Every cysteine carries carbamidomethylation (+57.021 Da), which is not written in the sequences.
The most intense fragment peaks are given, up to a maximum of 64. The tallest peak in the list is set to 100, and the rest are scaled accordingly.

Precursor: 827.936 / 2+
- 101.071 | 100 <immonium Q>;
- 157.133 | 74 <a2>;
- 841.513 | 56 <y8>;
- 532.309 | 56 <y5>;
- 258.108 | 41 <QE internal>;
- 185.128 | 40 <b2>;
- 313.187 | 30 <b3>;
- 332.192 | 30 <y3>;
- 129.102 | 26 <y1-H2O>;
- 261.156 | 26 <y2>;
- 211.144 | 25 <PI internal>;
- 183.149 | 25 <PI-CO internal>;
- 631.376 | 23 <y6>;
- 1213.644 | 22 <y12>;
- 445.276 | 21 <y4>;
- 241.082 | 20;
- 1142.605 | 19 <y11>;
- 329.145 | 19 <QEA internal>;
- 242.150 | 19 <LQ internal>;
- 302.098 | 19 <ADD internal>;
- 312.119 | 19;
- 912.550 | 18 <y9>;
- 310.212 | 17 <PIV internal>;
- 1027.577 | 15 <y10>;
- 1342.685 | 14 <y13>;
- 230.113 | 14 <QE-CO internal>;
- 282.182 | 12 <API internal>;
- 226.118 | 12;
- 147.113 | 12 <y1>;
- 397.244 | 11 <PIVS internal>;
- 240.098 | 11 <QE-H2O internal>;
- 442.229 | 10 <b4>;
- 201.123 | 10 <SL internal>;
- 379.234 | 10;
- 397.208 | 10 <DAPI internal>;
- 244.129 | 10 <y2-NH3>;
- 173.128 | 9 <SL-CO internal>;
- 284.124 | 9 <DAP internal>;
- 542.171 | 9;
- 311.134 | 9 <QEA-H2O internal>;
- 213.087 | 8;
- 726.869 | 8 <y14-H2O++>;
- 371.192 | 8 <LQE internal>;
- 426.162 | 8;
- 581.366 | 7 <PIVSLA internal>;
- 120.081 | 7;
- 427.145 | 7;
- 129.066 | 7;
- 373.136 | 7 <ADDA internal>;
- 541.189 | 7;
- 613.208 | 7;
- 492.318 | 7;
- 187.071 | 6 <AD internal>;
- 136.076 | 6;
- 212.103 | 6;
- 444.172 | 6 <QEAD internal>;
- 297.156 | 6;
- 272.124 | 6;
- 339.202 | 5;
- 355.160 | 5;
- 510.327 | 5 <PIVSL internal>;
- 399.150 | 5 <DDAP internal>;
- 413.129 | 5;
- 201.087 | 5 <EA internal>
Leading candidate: ALQEADDAPIVSLANK (firm)
Modified residues: none | Elemental formula: C71H119N19O26 | Monoisotopic mass: 1653.8574 Da | Measured neutral mass: 1653.857 Da | Order not shown by the fragments: A1-L2, P9-I10

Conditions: Taxon: Synechococcus elongatus PCC 7942 = FACHB-805. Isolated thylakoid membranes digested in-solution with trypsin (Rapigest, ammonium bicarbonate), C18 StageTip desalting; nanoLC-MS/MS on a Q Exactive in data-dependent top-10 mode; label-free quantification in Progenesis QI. Sample conditions: strain: PCC 7942; material: isolated thylakoid membranes; genotype: wild type; medium: BG11; treatment: growth light (40 µmol photons m-2 s-1); time: 14 days. Enzyme used for proteolysis: trypsin. Measurements were performed with Q Exactive as the instrument.